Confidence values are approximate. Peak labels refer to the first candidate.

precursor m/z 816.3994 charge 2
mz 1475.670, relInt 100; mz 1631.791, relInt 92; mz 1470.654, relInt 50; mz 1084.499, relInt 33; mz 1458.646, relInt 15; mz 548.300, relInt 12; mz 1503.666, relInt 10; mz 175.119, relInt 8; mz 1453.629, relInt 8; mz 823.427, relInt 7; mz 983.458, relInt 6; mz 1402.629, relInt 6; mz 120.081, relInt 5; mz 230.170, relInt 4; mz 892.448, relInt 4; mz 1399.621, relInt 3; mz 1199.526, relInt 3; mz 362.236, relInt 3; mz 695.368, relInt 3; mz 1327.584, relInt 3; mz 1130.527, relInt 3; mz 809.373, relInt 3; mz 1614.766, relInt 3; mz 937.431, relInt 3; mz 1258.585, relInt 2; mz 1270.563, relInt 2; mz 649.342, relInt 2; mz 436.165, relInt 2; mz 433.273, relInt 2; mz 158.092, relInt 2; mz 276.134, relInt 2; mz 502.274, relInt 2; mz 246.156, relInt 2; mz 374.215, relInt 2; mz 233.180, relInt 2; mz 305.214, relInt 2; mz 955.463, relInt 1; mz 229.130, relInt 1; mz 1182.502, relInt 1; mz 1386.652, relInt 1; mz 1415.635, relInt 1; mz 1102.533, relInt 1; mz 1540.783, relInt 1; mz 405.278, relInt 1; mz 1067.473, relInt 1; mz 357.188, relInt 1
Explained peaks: 175.12 [y1], 246.16 [y2], 374.22 [y3], 502.27 [y4], 649.34 [y5], 809.37 [y6], 937.43 [y7], 1084.50 [y8], 1199.53 [y9], 1270.56 [y10], 362.24 [b1], 433.27 [b2], 548.30 [b3], 695.37 [b4], 823.43 [b5], 983.46 [b6], 1130.53 [b7], 1258.59 [b8], 1386.65 [b9], 158.09 [y1-NH3], 229.13 [y2-NH3], 357.19 [y3-NH3], 1067.47 [y8-NH3], 1182.50 [y9-NH3], 405.28 [a2], 955.46 [a6], 1102.53 [a7], 1631.79 [precursor], 436.17 [int(FQC(cam))], 120.08 [F immonium], 305.21 [cleaved tag]
Ranked matches:
1. (tmtpro)-GADFQC(cam)FQQAR - 0.99
Modifications: a TMTpro tag on the N-terminus and carbamidomethylation on C6
Chemical formula: C64[13C]7H107N19[15N]2O21S
Mass error: -0.3 ppm
Source protein: Collagen alpha-1(XVIII) chain (COL18A1, A0A9F2WEF8)
Neutral mass: 1630.784 Da
Order not fixed by the main ion series: none

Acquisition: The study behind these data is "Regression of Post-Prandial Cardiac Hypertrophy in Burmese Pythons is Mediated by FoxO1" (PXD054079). Sample source (organism): Python bivittatus. The sample: material: heart ventricle tissue; mixed: pooled feeding timepoints (TMT multiplex). Digestion enzyme: trypsin. Instrument for these spectra: Q Exactive HF-X. Fragment m/z values are singly charged equivalents where a charge could be assigned, and as recorded otherwise.